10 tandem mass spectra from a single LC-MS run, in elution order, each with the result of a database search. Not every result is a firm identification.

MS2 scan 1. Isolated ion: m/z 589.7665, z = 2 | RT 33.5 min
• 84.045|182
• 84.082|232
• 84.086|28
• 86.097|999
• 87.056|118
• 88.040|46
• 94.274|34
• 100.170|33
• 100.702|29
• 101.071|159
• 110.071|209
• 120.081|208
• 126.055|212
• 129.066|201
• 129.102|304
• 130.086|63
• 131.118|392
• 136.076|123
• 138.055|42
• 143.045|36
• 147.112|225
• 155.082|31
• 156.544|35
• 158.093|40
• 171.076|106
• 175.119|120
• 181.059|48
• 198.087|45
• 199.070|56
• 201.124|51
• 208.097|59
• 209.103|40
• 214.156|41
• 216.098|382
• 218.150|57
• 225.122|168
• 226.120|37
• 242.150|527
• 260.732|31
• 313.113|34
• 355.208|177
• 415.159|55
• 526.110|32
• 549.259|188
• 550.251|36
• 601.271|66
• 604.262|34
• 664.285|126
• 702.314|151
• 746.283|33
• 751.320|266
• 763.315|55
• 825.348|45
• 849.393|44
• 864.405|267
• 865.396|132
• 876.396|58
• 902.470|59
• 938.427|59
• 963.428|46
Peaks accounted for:
  147.112 y1 +K
  218.150 y2 +A
  355.208 y3 +H
  601.271 y5 +S(fo)M
  702.314 y6 +T
  849.393 y7 +F
  963.428 y8 +N
  216.098 b2 +TN
  129.102 y1-H2O
  130.086 y1-NH3
  201.124 y2-NH3
  198.087 b2-H2O
  199.070 b2-NH3
  313.113 b3-NH3
  84.082 K-NH3 immonium
  87.056 N immonium
  110.071 H immonium
  120.081 F immonium
Call: TNNFTS(fo)MHAK
ID confidence: 0.85
Modified residues: formylation on S6 | Explained intensity: 32% | Measured neutral mass: 1177.518 Da | Order not fixed by the main ion series: T1-N2, S6-M7

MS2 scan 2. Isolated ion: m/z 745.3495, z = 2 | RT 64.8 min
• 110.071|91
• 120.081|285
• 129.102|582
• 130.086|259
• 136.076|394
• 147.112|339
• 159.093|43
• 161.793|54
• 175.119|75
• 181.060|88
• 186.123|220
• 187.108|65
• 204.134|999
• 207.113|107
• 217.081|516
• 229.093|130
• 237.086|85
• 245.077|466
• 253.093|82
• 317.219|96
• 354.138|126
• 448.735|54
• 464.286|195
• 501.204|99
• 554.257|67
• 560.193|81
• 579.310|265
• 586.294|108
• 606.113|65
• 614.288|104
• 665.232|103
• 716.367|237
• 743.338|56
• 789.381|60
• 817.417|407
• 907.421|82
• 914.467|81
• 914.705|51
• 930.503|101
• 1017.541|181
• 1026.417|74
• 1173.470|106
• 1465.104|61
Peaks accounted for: none made
Call: none found
Measured neutral mass: 1488.684 Da

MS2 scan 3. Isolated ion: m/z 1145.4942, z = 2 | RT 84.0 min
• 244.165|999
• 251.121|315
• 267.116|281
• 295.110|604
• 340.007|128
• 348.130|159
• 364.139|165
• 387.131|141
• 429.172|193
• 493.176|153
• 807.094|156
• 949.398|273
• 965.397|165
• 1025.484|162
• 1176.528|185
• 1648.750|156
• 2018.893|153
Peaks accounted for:
  244.165 y2 +PK
  949.398 y9
  1176.528 y12 +GGL
  1648.750 y17
  295.110 b2 +M(ox)F
  493.176 b4-H2O
  267.116 a2
Call: M(ox)FSEMGLNSTGGLSNNSN(deam)GMPK
ID confidence: 0.40
Runners-up: M(ox)FSEMGLNSTGGLSN(deam)NSNGMPK (confidence 0.10); M(ox)FSEMGLNSTGGLSNN(deam)SNGMPK (confidence 0.10)
Measured neutral mass: 2288.974 Da

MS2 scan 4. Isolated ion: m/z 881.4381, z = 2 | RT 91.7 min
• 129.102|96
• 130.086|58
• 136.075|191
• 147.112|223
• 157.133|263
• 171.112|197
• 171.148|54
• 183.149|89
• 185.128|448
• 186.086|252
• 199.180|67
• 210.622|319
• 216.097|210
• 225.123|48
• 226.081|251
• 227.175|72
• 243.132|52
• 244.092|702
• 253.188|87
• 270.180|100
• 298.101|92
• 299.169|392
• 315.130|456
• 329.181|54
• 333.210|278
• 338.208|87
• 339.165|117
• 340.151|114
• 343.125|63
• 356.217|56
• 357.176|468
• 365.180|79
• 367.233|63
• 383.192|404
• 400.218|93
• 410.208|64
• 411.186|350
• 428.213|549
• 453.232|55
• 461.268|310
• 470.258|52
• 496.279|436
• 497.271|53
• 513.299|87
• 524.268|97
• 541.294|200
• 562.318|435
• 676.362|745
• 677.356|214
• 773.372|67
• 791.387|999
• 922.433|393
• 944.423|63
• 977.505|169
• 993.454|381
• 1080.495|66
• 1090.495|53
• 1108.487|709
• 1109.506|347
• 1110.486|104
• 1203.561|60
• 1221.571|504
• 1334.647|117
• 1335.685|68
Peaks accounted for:
  147.112 y1 +K
  333.210 y3 +SV
  461.268 y5 +GA
  562.318 y6 +T
  676.362 y7 +N
  791.387 y8 +N(deam)
  922.433 y9 +M
  993.454 y10 +A
  1108.487 y11 +D
  1221.571 y12 +L
  1334.647 y13 +L
  185.128 b2 +LA
  299.169 b3 +N
  428.213 b4 +E
  541.294 b5 +L
  129.102 y1-H2O
  130.086 y1-NH3
  773.372 y8-H2O
  1090.495 y11-H2O
  1203.561 y12-H2O
  410.208 b4-H2O
  411.186 b4-NH3
  524.268 b5-NH3
  157.133 a2
  400.218 a4
  513.299 a5
  186.086 internal AN
  199.180 internal LL-CO
  216.097 internal NT
  225.123 internal EL-H2O
  226.081 internal NE-H2O
  227.175 internal LL
  243.132 internal EL
  244.092 internal NE
  315.130 internal ANE
  338.208 internal ELL-H2O
  339.165 internal NEL-H2O
  356.217 internal ELL
  357.176 internal NEL
  470.258 internal NELL
Call: LANELLDAMN(deam)NTGASVK
ID confidence: 0.90
Runners-up: LANELLDAMNN(deam)TGASVK (confidence 0.10)
Modified residues: deamidation on N10 | Explained intensity: 76% | Measured neutral mass: 1760.862 Da | Order not fixed by the main ion series: L1-A2, G13-A14, S15-V16

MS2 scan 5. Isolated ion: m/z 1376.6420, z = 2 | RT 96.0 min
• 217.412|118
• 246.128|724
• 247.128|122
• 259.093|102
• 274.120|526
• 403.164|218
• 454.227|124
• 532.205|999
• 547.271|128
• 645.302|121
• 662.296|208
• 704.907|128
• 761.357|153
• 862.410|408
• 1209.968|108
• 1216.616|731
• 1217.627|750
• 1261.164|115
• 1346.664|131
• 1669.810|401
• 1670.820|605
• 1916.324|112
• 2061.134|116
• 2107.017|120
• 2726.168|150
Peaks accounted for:
  547.271 y5
  662.296 y6 +D
  761.357 y7 +V
  862.410 y8 +T
  1216.616 y12
  1669.810 y16
  274.120 b2 +C(cam)I
  403.164 b3 +E
  532.205 b4 +E
  645.302 b5 +I
  246.128 a2
  259.093 internal EE
  454.227 internal PNLE
  1217.627 y12 M+1
  1670.820 y16 M+1
Call: C(cam)IEEIGTYDPNLEPSAVTVDEEAAK selected as M+2
ID confidence: 0.90
Modified residues: carbamidomethylation on C1 | Explained intensity: 84% | Measured neutral mass: 2751.269 Da (M+2 peak) | Order not fixed by the main ion series: C1-I2, G6-D9, P10-E13, P14-V17, E21-K25

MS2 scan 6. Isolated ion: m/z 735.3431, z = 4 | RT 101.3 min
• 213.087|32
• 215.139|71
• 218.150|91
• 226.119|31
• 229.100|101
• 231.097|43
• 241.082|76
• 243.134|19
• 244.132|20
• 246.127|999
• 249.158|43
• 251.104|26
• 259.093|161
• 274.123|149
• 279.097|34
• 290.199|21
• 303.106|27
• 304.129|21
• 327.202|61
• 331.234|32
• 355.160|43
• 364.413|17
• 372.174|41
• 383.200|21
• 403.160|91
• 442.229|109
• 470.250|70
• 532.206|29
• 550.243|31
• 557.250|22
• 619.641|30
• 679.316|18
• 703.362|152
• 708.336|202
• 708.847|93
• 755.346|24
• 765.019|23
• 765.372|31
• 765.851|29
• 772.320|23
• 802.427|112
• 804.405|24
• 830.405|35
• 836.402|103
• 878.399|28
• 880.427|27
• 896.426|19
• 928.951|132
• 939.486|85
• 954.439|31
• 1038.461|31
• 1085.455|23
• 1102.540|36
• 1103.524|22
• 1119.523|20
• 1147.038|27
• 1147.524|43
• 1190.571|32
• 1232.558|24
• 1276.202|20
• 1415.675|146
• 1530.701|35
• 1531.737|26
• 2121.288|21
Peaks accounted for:
  218.150 y2 +AK
  331.234 y3 +L
  703.362 y6 +NEE
  802.427 y7 +V
  939.486 y8 +H
  470.250 y8++
  1102.540 y9 +Y
  1415.675 y12 +PSE
  708.336 y12++
  1530.701 y13 +D
  765.851 y13++
  880.427 y15++ +TK
  928.951 y16++ +P
  619.641 y16+++
  1147.038 y20++
  765.019 y20+++
  274.123 b2 +C(cam)I
  403.160 b3 +E
  532.206 b4 +E
  246.127 a2
  213.087 internal DP
  215.139 internal IE-CO
  231.097 internal EE-CO
  241.082 internal EE-H2O
  243.134 internal IE
  251.104 internal YD-CO
  259.093 internal EE
  279.097 internal YD
  327.202 internal PTK
  372.174 internal IEE
  442.229 internal DPTK
Call: C(cam)IEEIGTYDPTKDPSEYHVNEELAK selected as M+1
ID confidence: 0.99
Modified residues: carbamidomethylation on C1 | Explained intensity: 74% | Measured neutral mass: 2937.343 Da (M+1 peak) | Order not fixed by the main ion series: C1-I2, G6-D9, T11-K12, P14-E16, N20-E22, A24-K25

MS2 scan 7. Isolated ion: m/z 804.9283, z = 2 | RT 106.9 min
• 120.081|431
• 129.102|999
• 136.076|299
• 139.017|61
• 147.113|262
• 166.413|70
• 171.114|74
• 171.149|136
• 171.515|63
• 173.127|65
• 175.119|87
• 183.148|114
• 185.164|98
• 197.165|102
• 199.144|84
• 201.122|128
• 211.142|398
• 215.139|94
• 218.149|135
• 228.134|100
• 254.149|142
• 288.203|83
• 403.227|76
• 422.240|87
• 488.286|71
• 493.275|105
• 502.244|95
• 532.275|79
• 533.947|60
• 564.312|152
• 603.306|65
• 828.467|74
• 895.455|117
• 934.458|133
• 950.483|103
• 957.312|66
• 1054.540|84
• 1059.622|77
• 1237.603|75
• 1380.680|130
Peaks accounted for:
  147.113 y1 +K
  218.149 y2 +A
  422.240 y4 +GF
  493.275 y5 +A
  564.312 y6 +A
  950.483 y10
  1380.680 y14
  828.467 b8
  129.102 y1-H2O
  201.122 y2-NH3
  211.142 b2-NH3
  120.081 F immonium
Call: KVLADMAVTDAAGFAK selected as M+1
ID confidence: 0.99
Modified residues: none | Explained intensity: 53% | Measured neutral mass: 1607.842 Da (M+1 peak) | Order not fixed by the main ion series: K1-V2, L3-M6, A7-V8, T9-D10, G13-F14

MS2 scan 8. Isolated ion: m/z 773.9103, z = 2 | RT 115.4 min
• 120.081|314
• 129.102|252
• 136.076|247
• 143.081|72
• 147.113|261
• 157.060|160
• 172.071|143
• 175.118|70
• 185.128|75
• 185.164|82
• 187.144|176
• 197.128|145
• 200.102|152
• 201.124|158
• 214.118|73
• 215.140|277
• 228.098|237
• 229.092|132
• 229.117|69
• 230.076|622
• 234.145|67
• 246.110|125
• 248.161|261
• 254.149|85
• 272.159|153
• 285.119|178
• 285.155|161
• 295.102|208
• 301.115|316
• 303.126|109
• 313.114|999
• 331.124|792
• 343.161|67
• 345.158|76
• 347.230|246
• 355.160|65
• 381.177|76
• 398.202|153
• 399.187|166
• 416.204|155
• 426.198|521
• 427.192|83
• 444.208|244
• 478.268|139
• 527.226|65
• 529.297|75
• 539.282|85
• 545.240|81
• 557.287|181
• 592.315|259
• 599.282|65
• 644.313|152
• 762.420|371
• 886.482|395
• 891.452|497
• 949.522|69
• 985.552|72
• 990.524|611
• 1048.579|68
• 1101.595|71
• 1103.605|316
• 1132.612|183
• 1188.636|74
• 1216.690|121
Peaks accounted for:
  147.113 y1 +K
  248.161 y2 +T
  347.230 y3 +V
  478.268 y4 +M
  592.315 y5 +N
  762.420 y7 +GI
  891.452 y8 +E
  990.524 y9 +V
  1103.605 y10 +L
  1216.690 y11 +L
  230.076 b2 +N(deam)N
  331.124 b3 +T
  444.208 b4 +L
  557.287 b5 +L
  129.102 y1-H2O
  313.114 b3-H2O
  426.198 b4-H2O
  539.282 b5-H2O
  303.126 a3
  529.297 a5
  187.144 internal TL-CO
  197.128 internal TL-H2O
  201.124 internal VT
  215.140 internal TL
  229.117 internal VE
  285.155 internal GIN
  345.158 internal NMV
Call: N(deam)NTLLVEGINMVTK
ID confidence: 0.75
Runners-up: NN(deam)TLLVEGINMVTK (confidence 0.20)
Measured neutral mass: 1545.806 Da

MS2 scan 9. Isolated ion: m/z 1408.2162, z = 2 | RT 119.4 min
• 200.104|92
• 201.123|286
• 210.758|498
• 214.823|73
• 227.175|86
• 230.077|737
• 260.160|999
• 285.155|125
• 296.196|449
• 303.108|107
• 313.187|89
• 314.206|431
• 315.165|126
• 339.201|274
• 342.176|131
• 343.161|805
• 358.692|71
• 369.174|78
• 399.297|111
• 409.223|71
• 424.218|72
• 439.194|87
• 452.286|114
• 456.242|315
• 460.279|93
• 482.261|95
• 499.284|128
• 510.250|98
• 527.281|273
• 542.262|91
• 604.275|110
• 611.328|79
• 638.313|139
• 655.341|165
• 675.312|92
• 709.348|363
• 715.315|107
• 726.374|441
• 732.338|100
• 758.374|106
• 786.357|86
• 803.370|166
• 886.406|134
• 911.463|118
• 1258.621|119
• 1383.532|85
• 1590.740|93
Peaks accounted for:
  260.160 y2 +LQ
  460.279 y4 +SL
  230.077 b2 +NN(deam)
  343.161 b3 +I
  456.242 b4 +L
  527.281 b5 +A
  655.341 b6 +Q
  726.374 b7 +A
  911.463 b9 +GQ
  1258.621 b12 +SM(ox)L
  510.250 b5-NH3
  638.313 b6-NH3
  709.348 b7-NH3
  315.165 a3
  499.284 a5
  200.104 internal AQ
  201.123 internal LS
  227.175 internal IL
  285.155 internal QGV
  296.196 internal LSL-H2O
  313.187 internal LAQ
  314.206 internal LSL
Call: NN(deam)ILAQAGQSM(ox)LAQANQSTQGVLSLLQ
ID confidence: 0.75
Runners-up: N(deam)NILAQAGQSM(ox)LAQANQSTQGVLSLLQ (confidence 0.10)
Measured neutral mass: 2814.418 Da

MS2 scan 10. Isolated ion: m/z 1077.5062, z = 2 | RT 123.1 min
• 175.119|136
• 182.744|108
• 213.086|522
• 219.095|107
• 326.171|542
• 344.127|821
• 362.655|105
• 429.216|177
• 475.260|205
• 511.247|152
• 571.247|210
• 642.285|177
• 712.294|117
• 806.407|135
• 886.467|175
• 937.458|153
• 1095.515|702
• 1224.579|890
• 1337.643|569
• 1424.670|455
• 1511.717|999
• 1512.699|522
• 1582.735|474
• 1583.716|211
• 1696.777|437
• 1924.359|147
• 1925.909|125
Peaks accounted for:
  175.119 y1 +R
  475.260 y5
  806.407 y8 +SMI
  1511.717 y15
  1582.735 y16 +A
  1696.777 y17 +N
  344.127 b3 +MPD
  571.247 b5 +LN
  642.285 b6 +A
  326.171 internal PDL
  511.247 internal PDLNA
Call: MPDLNAASLESAM(ox)SMIAGTAR selected as M+1
ID confidence: 0.50
Runners-up: M(ox)PDLNAASLESAMSMIAGTAR selected as M+1 (confidence 0.25); MP(ox)DLNAASLESAMSMIAGTAR selected as M+1 (confidence 0.15)
Measured neutral mass: 2152.998 Da (M+1 peak)

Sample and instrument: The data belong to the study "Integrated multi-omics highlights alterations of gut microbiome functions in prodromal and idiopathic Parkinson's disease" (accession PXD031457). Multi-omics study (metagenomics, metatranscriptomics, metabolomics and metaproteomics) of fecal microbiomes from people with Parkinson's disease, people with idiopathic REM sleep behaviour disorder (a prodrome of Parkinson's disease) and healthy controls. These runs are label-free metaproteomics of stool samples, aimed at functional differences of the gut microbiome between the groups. The sample: organism: human gut metagenome; material: feces; clinical group: idiopathic REM sleep behaviour disorder. enzyme=trypsin. The instrument was Q Exactive HF.